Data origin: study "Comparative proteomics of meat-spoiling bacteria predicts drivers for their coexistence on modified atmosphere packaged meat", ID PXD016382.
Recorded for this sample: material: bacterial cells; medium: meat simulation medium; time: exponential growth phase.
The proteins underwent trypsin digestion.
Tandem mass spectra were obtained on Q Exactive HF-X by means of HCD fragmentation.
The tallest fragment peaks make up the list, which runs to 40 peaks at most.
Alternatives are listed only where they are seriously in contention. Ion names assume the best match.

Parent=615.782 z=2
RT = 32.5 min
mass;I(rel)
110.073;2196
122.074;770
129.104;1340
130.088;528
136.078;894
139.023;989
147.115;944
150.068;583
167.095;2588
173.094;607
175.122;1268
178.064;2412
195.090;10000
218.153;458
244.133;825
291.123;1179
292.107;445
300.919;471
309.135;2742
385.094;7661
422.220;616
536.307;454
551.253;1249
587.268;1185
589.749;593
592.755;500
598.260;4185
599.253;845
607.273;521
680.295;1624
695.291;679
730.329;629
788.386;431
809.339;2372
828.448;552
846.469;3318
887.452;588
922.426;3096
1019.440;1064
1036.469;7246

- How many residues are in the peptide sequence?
  Residue count: 10.

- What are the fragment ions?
  y1 175.122, y4 551.253, y5 680.295, y6 809.339, y7 922.426, y8 1036.469, y9++ 587.268, b2 195.090, b3 309.135, b4 422.220, y8-NH3 1019.440, b3-H2O 291.123, b3-NH3 292.107, a2 167.095, Imm-H 110.073

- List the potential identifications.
  1. GHNLEENMMR (near certain, 99%)